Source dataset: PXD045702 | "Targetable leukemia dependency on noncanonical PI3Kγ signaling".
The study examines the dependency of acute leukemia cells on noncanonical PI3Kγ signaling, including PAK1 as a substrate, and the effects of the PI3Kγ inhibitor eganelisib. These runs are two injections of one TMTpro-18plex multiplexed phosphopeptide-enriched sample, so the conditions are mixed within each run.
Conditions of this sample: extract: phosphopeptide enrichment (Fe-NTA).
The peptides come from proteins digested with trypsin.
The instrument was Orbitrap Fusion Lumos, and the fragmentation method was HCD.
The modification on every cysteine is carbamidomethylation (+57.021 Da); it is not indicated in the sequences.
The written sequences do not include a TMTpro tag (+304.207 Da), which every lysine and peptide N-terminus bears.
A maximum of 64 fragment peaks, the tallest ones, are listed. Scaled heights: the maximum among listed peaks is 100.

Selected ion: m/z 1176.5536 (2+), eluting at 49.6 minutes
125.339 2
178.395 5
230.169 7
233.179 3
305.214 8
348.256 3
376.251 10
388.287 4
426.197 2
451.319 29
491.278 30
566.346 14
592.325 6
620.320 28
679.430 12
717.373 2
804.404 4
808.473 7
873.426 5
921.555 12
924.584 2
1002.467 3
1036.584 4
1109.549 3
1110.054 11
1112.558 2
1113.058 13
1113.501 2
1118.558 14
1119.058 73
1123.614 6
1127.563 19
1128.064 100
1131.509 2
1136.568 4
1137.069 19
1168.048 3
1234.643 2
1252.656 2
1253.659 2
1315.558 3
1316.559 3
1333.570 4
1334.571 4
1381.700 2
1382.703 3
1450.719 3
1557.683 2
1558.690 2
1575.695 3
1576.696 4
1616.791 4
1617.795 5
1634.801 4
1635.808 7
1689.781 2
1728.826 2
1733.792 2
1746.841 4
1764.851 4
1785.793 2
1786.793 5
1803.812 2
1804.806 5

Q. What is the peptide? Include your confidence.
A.
1. ADEPSS[Phospho]EESDLEIDK (prob. 98%)

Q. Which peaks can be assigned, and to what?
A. 305.21 (tag ion) | 348.26 (a1) | 376.25 (b1) | 451.32 (y1) | 491.28 (b2) | 566.35 (y2) | 592.33 (a3) | 620.32 (b3) | 679.43 (y3) | 717.37 (b4) | 804.40 (b5) | 808.47 (y4) | 873.43 (b6-H3PO4) | 921.56 (y5) | 1002.47 (b7-H3PO4) | 1036.58 (y6) | 1123.61 (y7) | 1127.56 (prec-H3PO4(2+)) | 1131.51 (b8-H3PO4) | 1168.05 (prec-NH3(2+)) | 1234.64 (y8-H2O) | 1252.66 (y8) | 1253.66 (y8 iso1) | 1333.57 (b10-H3PO4) | 1334.57 (b10-H3PO4 iso1) | 1381.70 (y9) | 1382.70 (y9 iso1) | 1450.72 (y10-H3PO4) | 1575.70 (b12-H3PO4) | 1576.70 (b12-H3PO4 iso1) | 1634.80 (y12-H3PO4) | 1803.81 (b14-H3PO4) | 1804.81 (b14-H3PO4 iso1)

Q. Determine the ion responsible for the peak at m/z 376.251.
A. That peak, m/z 376.251, is b1: the first residue (A), charge 1+.

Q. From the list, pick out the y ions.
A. y1, y2, y3, y4, y5, y6, y7, y8 and y9.